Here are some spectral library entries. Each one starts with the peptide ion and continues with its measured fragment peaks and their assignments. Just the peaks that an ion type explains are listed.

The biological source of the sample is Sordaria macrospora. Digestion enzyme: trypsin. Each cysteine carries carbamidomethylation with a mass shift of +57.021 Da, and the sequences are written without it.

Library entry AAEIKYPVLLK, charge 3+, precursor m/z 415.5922
{86.095, 414} = imm(L/I)
{102.055, 81} = imm(E)
{115.087, 796} = a2
{129.102, 999} = y1-H2O
{130.086, 190} = y1-NH3
{136.076, 217} = imm(Y)
{143.082, 481} = b2
{147.113, 406} = y1
{169.133, 80} = internal PV-CO
{173.092, 74} = internal AE-CO
{197.128, 183} = internal PV
{199.180, 77} = internal LL-CO
{201.087, 176} = internal AE
{213.160, 26} = internal VL
{227.176, 29} = internal LL
{242.186, 168} = y2-H2O
{260.197, 291} = y2
{272.124, 140} = b3
{285.204, 103} = y5²⁺
{310.212, 289} = internal PVL
{357.211, 37} = a4
{360.191, 29} = internal YPV
{373.280, 339} = y3
{385.209, 34} = b4
{422.270, 25} = y7-NH3²⁺
{423.295, 127} = internal PVLL
{430.783, 101} = y7²⁺
{472.350, 124} = y4
{473.275, 49} = internal YPVL
{487.325, 22} = y8²⁺
{488.286, 95} = internal KYPV
{534.293, 44} = internal EIKY
{542.842, 122} = y9-H2O²⁺
{569.403, 637} = y5
{587.364, 77} = y10²⁺
{676.364, 149} = b6
{732.462, 567} = y6
{860.554, 355} = y7
{973.641, 32} = y8
Confidence in the match: 99%